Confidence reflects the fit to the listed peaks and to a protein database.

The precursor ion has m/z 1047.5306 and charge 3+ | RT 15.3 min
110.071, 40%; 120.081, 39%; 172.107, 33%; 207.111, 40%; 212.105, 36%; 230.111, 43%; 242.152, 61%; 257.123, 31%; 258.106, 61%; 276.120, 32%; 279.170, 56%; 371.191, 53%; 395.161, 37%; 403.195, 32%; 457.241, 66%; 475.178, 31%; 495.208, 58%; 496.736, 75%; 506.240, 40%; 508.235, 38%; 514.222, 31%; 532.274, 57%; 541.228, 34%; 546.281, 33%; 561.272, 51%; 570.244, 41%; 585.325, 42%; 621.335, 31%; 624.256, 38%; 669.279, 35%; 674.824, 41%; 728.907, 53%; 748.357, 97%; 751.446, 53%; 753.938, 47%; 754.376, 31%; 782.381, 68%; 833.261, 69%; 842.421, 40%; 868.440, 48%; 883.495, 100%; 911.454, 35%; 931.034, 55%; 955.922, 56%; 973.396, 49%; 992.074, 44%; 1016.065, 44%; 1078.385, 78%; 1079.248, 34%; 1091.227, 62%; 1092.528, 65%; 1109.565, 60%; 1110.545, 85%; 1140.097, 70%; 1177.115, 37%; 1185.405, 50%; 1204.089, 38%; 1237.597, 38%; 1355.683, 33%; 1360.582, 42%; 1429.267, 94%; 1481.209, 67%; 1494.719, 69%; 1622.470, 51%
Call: (+304.21)-SEEMQTVQQEQLLQETQALQQSFL
Confidence: weak
Neutral mass: 3139.570 Da
Peak labels:
110.071, 40% ?; 120.081, 39% immonium F; 172.107, 33% ?; 207.111, 40% ?; 212.105, 36% ?; 230.111, 43% ?; 242.152, 61% ?; 257.123, 31% ?; 258.106, 61% ?; 276.120, 32% ?; 279.170, 56% y2; 371.191, 53% ?; 395.161, 37% ?; 403.195, 32% ?; 457.241, 66% ?; 475.178, 31% ?; 495.208, 58% ?; 496.736, 75% ?; 506.240, 40% ?; 508.235, 38% ?; 514.222, 31% ?; 532.274, 57% ?; 541.228, 34% ?; 546.281, 33% ?; 561.272, 51% ?; 570.244, 41% ?; 585.325, 42% ?; 621.335, 31% ?; 624.256, 38% ?; 669.279, 35% ?; 674.824, 41% ?; 728.907, 53% ?; 748.357, 97% ?; 751.446, 53% ?; 753.938, 47% ?; 754.376, 31% ?; 782.381, 68% ?; 833.261, 69% ?; 842.421, 40% ?; 868.440, 48% ?; 883.495, 100% ?; 911.454, 35% ?; 931.034, 55% ?; 955.922, 56% ?; 973.396, 49% ?; 992.074, 44% ?; 1016.065, 44% ?; 1078.385, 78% ?; 1079.248, 34% ?; 1091.227, 62% ?; 1092.528, 65% b7-NH3; 1109.565, 60% b7; 1110.545, 85% ?; 1140.097, 70% ?; 1177.115, 37% ?; 1185.405, 50% ?; 1204.089, 38% ?; 1237.597, 38% b8; 1355.683, 33% ?; 1360.582, 42% ?; 1429.267, 94% ?; 1481.209, 67% ?; 1494.719, 69% b10; 1622.470, 51% ?

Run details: The sample was obtained from Homo sapiens. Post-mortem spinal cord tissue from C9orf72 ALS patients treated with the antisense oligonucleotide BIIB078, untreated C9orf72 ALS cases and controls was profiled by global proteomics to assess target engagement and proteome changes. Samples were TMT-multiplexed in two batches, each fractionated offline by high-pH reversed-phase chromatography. Urea lysis, LysC/trypsin digestion, HLB desalting, TMT labelling with a pooled internal standard per batch, high-pH reversed-phase offline fractionation, nano C18 180-min gradient, data-dependent HCD MS/MS on Orbitrap Astral. Peptides were generated by digestion with trypsin. Note that the data were acquired on Orbitrap Astral with HCD fragmentation.